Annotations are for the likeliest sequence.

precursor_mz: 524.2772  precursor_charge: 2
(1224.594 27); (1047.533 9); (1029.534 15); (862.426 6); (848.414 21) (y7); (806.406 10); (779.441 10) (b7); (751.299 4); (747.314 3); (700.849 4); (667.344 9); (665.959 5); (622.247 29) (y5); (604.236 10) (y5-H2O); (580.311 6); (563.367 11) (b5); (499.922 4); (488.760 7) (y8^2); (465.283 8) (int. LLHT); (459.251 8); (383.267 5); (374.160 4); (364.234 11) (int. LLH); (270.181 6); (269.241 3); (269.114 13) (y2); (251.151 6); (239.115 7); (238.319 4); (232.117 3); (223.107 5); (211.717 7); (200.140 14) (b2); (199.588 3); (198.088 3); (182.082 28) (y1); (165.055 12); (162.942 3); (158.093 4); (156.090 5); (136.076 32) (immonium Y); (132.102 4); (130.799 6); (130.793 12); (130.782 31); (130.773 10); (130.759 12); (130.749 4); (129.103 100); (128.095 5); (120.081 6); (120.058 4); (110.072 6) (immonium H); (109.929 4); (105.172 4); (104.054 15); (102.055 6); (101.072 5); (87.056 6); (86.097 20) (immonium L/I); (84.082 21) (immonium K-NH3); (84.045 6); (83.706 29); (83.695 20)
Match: AKLLHTDSY
Reliability: confident, 99%
PTMs: none
Calculated monoisotopic mass: 1046.5397 Da
Mass error: +0.2 ppm
Taxon: Homo sapiens
Observed mass: 1046.540 Da
Residues the ladder does not order: T6-D7

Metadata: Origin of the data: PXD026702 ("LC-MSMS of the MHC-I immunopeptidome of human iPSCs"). Taxon: Homo sapiens. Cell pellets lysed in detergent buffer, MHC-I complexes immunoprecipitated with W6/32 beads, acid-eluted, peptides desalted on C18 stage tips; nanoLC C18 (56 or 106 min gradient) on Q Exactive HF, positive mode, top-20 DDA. Digestion: none; peptides measured without protease treatment. The data come from Q Exactive HF.